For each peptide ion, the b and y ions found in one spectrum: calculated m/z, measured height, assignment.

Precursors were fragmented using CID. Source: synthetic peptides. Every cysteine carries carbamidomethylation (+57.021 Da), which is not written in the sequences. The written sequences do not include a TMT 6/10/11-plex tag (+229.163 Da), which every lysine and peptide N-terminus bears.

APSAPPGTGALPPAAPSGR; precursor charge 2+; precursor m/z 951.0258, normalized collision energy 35
[301.207,22] = b(1)
[398.260,3] = b(2)
[416.225,11] = y(4)
[433.248,1] = y(9) 2+
[468.767,1] = y(10) 2+
[485.292,21] = b(3)
[487.262,7] = y(5)
[497.277,1] = y(11) 2+
[547.801,1] = y(12) 2+
[556.329,53] = b(4)
[558.299,3] = y(6)
[576.312,2] = y(13) 2+
[624.838,1] = y(14) 2+
[653.382,4] = b(5)
[655.352,9] = y(7)
[673.365,68] = y(15) 2+
[708.883,1] = y(16) 2+
[752.405,95] = y(8)
[800.926,28] = y(18) 2+
[807.456,3] = b(7)
[865.489,11] = y(9)
[908.504,8] = b(8)
[936.526,5] = y(10)
[965.525,1] = b(9)
[993.548,9] = y(11)
[1036.562,13] = b(10)
[1094.595,4] = y(12)
[1149.646,54] = b(11)
[1151.617,11] = y(13)
[1246.699,2] = b(12)
[1248.670,20] = y(14)
[1345.722,100] = y(15)
[1414.789,2] = b(14)
[1416.759,7] = y(16)
[1485.826,9] = b(15)
[1503.791,5] = y(17)
[1582.879,2] = b(16)
[1600.844,64] = y(18)
[1726.932,3] = b(18)

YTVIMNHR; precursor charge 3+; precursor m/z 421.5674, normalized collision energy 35
[156.593,2] = y(2) 2+
[175.119,9] = y(1)
[213.614,3] = y(3) 2+
[279.134,23] = y(4) 2+
[312.178,10] = y(2)
[335.676,47] = y(5) 2+
[385.211,3] = y(6) 2+
[393.234,3] = b(1)
[426.221,18] = y(3)
[494.281,30] = b(2)
[544.792,6] = b(7) 2+
[557.261,95] = y(4)
[593.350,100] = b(3)
[670.345,25] = y(5)
[706.434,40] = b(4)
[837.474,2] = b(5)
[951.517,1] = b(6)

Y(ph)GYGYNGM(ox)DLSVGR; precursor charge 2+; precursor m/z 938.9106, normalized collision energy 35
[331.209,6] = y(3)
[418.241,12] = y(4)
[473.200,10] = b(1)
[530.221,4] = b(2)
[531.325,100] = y(5)
[646.352,10] = y(6)
[674.304,2] = y(12) 2+
[693.285,10] = b(3)
[750.306,8] = b(4)
[793.387,4] = y(7)
[850.409,17] = y(8)
[913.369,20] = b(5)
[964.452,5] = y(9)
[1027.412,17] = b(6)
[1084.434,5] = b(7)
[1127.515,4] = y(10)
[1184.536,9] = y(11)
[1231.469,5] = b(8)
[1346.496,47] = b(9)
[1347.600,45] = y(12)
[1404.621,7] = y(13)
[1459.580,8] = b(10)
[1546.612,2] = b(11)
[1645.681,2] = b(12)
[1702.702,3] = b(13)